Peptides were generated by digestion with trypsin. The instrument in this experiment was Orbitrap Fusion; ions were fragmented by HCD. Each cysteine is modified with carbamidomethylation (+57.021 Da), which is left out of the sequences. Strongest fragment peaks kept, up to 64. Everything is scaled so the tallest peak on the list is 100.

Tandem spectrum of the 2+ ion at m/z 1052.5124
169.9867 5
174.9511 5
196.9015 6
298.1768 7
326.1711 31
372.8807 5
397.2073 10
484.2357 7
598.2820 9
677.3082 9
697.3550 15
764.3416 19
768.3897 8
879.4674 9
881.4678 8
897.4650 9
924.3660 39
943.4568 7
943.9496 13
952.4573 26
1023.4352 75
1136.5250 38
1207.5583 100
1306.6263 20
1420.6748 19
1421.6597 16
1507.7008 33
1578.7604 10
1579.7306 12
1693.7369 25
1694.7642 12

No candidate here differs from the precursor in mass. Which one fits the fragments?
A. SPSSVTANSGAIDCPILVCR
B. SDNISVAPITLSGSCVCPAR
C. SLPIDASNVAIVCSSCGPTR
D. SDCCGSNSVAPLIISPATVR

C, peptide SLPIDASNVAIVCSSCGPTR. Matched b and y ion counts: 0 for A, 2 for B, 13 for C and 0 for D.

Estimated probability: 99%
Identified fragments: y11+ (1207.5583); y9+ (1023.4352); y8+ (924.3660); y10+ (1136.5250); y14+ (1507.7008); PID internal (326.1711); y18++ (952.4573); y12+ (1306.6263); y13+ (1420.6748); y7+ (764.3416); y18-NH3++ (943.9496); PIDA internal (397.2073); y15+ (1578.7604); PIDASN internal (598.2820); y6+ (677.3082); b9-H2O+ (879.4674); b9+ (897.4650); b3+ (298.1768); y18-H2O++ (943.4568)